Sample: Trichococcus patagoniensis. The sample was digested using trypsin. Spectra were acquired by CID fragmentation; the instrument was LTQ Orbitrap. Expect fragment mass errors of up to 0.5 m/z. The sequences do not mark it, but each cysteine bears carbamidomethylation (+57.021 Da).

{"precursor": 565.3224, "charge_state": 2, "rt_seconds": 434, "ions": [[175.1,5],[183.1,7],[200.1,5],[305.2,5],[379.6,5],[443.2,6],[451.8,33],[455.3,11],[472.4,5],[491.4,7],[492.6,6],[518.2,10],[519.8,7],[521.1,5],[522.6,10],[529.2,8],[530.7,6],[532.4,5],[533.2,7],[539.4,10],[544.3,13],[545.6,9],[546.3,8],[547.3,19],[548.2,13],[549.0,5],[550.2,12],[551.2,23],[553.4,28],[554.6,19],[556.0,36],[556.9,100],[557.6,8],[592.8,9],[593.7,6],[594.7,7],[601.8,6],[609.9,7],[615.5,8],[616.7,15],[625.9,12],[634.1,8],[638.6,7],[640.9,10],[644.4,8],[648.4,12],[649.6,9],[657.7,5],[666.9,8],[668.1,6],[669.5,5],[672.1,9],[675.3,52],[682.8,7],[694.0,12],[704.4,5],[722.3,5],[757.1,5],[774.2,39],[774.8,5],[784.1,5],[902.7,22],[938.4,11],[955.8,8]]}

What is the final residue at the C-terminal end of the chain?
Arginine [R].

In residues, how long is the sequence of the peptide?
9 residues.

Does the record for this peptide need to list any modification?
None.

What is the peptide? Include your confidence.
NLKVEKQDR [confident]

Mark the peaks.
175.1 = y_1; 200.1 = a_2; 451.8 = y_7(2+); 455.3 = b_4; 529.2 = y_4-NH3; 546.3 = y_4; 556.0 = precursor-H2O(2+); 675.3 = y_5; 774.2 = y_6; 902.7 = y_7; 938.4 = b_8-NH3